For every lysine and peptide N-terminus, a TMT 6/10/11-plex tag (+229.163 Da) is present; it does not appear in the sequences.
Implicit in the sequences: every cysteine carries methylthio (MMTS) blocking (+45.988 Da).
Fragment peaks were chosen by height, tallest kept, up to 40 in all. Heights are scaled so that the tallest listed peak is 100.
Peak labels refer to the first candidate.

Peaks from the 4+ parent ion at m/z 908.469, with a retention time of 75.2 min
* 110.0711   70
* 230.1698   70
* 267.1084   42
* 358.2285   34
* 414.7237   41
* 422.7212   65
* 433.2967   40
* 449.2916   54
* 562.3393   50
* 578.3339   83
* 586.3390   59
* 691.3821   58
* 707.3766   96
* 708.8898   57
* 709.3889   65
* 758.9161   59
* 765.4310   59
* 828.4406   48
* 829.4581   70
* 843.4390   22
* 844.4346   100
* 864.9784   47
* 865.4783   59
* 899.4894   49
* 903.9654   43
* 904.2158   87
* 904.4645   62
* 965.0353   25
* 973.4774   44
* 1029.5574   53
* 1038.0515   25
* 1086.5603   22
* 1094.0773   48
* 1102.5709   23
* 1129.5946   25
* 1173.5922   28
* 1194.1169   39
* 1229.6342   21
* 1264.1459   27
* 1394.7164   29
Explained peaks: 110.0711 (imm H), 230.1698 (cleaved tag), 358.2285 (b1), 422.7212 (y5 2+), 433.2967 (y2), 562.3393 (y3), 586.3390 (b3), 691.3821 (y4), 708.8898 (b8 2+), 709.3889 (b8 2+ isotope), 765.4310 (b9 2+), 829.4581 (b10 2+), 843.4390 (b5), 844.4346 (y5), 864.9784 (b11 2+), 865.4783 (b11 2+ isotope), 899.4894 (b12-H2O 2+), 903.9654 (precursor-H2O 4+), 904.2158 (precursor-NH3 4+), 904.4645 (precursor-NH3 4+ isotope), 965.0353 (b13 2+), 973.4774 (y6), 1029.5574 (b14 2+), 1086.5603 (y7), 1094.0773 (b15 2+), 1129.5946 (b16 2+), 1173.5922 (y8), 1194.1169 (b17 2+), 1229.6342 (b18 2+), 1264.1459 (b19-H2O 2+), 1394.7164 (y21 2+)
Hits:
  QIDQEKSELQASLEEAEASLEH(ox)EEGK | 70%
Precursor neutral mass: 3629.847 Da

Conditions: Species of origin: Mus musculus. Conditions of this sample: strain: C57BL/6J; material: quadriceps muscle; extract: TiO2 phosphopeptide enrichment (acetyl-lysine flow-through); sex: female; mixed groups: young, aged, aged + Corylin, pooled reference. Proteins were digested with trypsin. Instrument used: Orbitrap Fusion Lumos.